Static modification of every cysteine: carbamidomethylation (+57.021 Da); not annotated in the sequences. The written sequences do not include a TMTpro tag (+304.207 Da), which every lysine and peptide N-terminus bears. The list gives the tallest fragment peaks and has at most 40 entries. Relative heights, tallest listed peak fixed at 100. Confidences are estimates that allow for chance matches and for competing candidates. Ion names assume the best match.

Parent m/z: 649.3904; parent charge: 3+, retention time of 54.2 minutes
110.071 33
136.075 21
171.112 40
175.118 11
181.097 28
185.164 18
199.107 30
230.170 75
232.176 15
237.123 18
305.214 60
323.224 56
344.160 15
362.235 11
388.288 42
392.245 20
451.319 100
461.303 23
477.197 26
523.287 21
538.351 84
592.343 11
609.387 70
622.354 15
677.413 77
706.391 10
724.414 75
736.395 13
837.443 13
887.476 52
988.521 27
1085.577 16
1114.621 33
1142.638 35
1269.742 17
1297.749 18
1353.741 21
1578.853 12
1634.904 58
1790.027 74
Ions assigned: 451.319 (y1 +K), 677.413 (y3 +PE), 392.245 (b1 +S), 523.287 (b2 +M), 622.354 (b3 +V), 736.395 (b4 +N), 837.443 (b5 +T), 1269.742 (b6 +K), 305.214 (cleaved tag)
Top candidate: SMVNTKPEK
Posterior probability: 99%
Other candidates: none found
Modifications: only the fixed ones; Elemental formula: C67[13C]21H151N15[15N]6O24S; Error: +0.3 ppm; Matched intensity: 24%; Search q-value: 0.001; Taxon: Mus musculus

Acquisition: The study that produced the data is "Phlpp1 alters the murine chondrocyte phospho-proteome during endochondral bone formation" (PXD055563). The sample analysed here came from Mus musculus. The sample: material: chondrocytes; extract: total protein (unenriched); fraction: 02. The digest was prepared with trypsin. Spectrometer: Orbitrap Fusion Lumos.